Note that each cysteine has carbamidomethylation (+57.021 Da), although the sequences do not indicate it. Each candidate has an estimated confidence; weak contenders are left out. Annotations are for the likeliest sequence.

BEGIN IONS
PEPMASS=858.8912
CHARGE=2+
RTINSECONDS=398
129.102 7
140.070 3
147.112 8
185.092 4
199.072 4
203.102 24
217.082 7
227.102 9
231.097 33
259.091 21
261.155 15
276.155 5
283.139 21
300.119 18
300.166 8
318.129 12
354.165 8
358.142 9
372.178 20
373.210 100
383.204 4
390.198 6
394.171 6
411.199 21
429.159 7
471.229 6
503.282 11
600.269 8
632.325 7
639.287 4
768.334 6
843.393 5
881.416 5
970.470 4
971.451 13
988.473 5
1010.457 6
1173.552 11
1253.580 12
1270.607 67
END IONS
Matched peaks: y1 at 147.112 | y2 at 261.155 | y3 at 390.198 | y4 at 503.282 | y5 at 632.325 | y8 at 988.473 | y10 at 1173.552 | y11 at 1270.607 | b2 at 231.097 | b3 at 318.129 | y1-18 at 129.102 | y7-17 at 843.393 | y8-18 at 970.470 | y8-17 at 971.451 | y11-17 at 1253.580 | b3-18 at 300.119 | b4-18 at 429.159 | a2 at 203.102 | int(ES-18) at 199.072 | int(ES) at 217.082 | int(EP) at 227.102 | int(PGQ) at 283.139 | int(ELE-18) at 354.165 | int(PME) at 358.142 | int(ELE) at 372.178 | int(PGQQ) at 411.199 | int(PMEL) at 471.229 | int(PMELE) at 600.269 | int(PGQQPM) at 639.287
Proposed sequence: TESEPGQQPMELENK
Probability: 99%
PTMs: none
Mass error: +0.4 ppm
Backbone bonds with an ion: 10 of 14
Neutral mass: 1715.768 Da
Residues whose order the peaks leave open: T1-E2, G6-Q7, Q8-M10

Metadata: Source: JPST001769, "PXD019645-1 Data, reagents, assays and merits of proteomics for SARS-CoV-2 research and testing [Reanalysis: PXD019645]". Enzymatic digestion was performed using trypsin. Data were collected on Orbitrap Fusion Lumos.